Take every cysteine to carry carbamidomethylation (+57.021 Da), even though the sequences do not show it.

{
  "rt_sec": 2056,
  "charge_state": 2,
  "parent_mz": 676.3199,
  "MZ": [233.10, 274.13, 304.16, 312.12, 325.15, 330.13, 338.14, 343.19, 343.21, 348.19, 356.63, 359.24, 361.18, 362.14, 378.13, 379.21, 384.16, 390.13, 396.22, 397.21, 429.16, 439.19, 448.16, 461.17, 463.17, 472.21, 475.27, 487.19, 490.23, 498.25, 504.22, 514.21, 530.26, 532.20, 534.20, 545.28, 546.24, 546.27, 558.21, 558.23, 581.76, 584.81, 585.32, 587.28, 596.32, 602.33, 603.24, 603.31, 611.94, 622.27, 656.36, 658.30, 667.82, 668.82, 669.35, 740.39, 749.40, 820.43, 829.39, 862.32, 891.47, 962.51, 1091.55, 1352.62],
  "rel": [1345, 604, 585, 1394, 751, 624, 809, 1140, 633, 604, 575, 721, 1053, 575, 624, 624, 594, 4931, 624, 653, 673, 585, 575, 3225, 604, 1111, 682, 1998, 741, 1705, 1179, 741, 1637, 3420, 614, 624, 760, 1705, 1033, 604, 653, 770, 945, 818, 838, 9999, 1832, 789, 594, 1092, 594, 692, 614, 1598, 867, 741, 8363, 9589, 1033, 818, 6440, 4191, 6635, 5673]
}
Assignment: MEEAAAFGALGER
Estimated confidence: 0.99
Mods: none
Chemical formula: C57H90N16O20S
Precursor mass error: +1.1 ppm
Intensity explained: 61%
Bond coverage: 8 of 12
Protein match: MarR-family transcriptional regulator (CCNA_02474, A0A0H3C962)
Location: 4-16
Order taken from the database: M1-E2, G8-L10, E12-R13
Interpreted peaks: a2 = 233.10, y2 = 304.16, int EEA-H2O = 312.12, int EEA = 330.13, y3 = 361.18, a3 = 362.14, b3 = 390.13, b4 = 461.17, a5 = 504.22, b5 = 532.20, y11^2+ = 546.27, y6 = 602.33, b6 = 603.24, y7 = 749.40, y8 = 820.43, y9 = 891.47, y10 = 962.51, y11 = 1091.55

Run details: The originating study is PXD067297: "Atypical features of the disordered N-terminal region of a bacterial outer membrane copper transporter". Sample source (organism): Caulobacter vibrioides NA1000. Recorded for this sample: strain: NA1000; medium: PYE. Proteins were cut into peptides with trypsin. The measurements were made on timsTOF Pro.